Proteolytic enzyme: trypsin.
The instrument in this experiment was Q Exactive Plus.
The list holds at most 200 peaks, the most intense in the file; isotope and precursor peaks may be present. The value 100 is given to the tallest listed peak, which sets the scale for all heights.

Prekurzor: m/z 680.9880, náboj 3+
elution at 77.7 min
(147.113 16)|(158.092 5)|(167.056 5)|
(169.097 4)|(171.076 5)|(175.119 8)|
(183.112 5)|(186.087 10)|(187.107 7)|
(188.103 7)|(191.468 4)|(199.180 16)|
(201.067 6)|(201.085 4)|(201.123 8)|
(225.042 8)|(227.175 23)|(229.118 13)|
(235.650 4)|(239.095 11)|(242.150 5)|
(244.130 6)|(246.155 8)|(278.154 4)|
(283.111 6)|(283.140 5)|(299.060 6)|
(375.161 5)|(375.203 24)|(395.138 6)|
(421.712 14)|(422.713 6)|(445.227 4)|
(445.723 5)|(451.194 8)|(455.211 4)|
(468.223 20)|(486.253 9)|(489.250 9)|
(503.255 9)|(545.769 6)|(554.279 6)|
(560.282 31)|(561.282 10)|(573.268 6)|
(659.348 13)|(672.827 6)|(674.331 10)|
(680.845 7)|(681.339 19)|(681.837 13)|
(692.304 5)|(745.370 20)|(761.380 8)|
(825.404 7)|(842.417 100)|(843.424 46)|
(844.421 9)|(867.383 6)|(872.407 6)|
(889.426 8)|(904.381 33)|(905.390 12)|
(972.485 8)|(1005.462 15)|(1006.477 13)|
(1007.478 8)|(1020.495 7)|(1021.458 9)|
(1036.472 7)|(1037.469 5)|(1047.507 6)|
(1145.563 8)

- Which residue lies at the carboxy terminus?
  K, that is, lysine.

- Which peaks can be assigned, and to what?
  y1 147.113; y2 278.154; y3 375.203; y3++ 188.103; y4 489.250; y5 560.282; y6 674.331; y7 745.370; y8 842.417; y8++ 421.712; y9 1005.462; y9++ 503.255; b2 229.118; b4 486.253; b6 761.380; b7 889.426; b7++ 445.227; b8 1036.472; y8-NH3 825.404; b7-NH3 872.407; a2 201.123; internal AN-CO 158.092; internal PA 169.097; internal AN 186.087; internal DK 244.130; internal PAN 283.140; y5 iso1 561.282; y8 iso1 843.424; y8 iso2 844.421; b8 iso1 1037.469

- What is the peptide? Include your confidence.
  LDKEFQQM(ox)YPANANPMK 0.99